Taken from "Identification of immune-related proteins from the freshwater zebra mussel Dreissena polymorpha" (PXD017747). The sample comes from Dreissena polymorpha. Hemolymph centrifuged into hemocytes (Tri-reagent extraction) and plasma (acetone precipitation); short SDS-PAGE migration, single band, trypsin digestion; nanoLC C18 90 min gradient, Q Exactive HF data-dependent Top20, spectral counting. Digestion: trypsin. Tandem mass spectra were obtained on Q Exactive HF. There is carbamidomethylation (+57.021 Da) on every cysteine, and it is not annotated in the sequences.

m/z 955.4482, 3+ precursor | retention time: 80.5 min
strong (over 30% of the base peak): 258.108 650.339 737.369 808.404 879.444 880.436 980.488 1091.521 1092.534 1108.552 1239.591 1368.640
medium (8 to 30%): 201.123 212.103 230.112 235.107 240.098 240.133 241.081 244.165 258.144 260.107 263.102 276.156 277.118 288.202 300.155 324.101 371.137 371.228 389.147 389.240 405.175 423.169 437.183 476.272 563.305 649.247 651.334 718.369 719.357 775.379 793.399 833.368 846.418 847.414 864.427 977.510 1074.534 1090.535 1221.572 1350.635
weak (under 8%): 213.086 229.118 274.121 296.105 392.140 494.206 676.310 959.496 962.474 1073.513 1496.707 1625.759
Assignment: EKLCYVALDFEQEMQTAASSSSLEK
Chance of being right: 0.99
Order not fixed by the main ion series: E1-K2, C4-V6, E24-K25
Fragment matches: {"internal-SL": 201.123, "internal-QT-H2O": 212.103, "internal-LD": 229.118, "internal-QT": 230.112, "internal-DF-CO": 235.107, "internal-EQ-H2O": 240.098, "b2-H2O": 240.133, "internal-EQ": 258.108, "b2": 258.144, "internal-MQ": 260.107, "internal-DF": 263.102, "internal-LC": 274.121, "y2": 276.156, "internal-FE": 277.118, "internal-CY-CO": 296.105, "internal-ALD": 300.155, "internal-CY": 324.101, "internal-QEM-H2O": 371.137, "b3": 371.228, "internal-QEM": 389.147, "y3": 389.240, "internal-FEQ": 405.175, "internal-CYV": 423.169, "internal-LCY": 437.183, "y4": 476.272, "internal-CYVA": 494.206, "y5": 563.305, "y6": 650.339, "b5-H2O": 676.310, "y7-H2O": 719.357, "y7": 737.369, "b6-H2O": 775.379, "b6": 793.399, "y8": 808.404, "b7-H2O": 846.418, "b7-NH3": 847.414, "b7": 864.427, "y9": 879.444, "b8-H2O": 959.496, "y10-H2O": 962.474, "b8": 977.510, "y10": 980.488, "b9-H2O": 1074.534, "y11-H2O": 1090.535, "y11-NH3": 1091.521, "b9": 1092.534, "y11": 1108.552, "y12-H2O": 1221.572, "b10": 1239.591, "b11-H2O": 1350.635, "b11": 1368.640, "b12": 1496.707, "b13": 1625.759}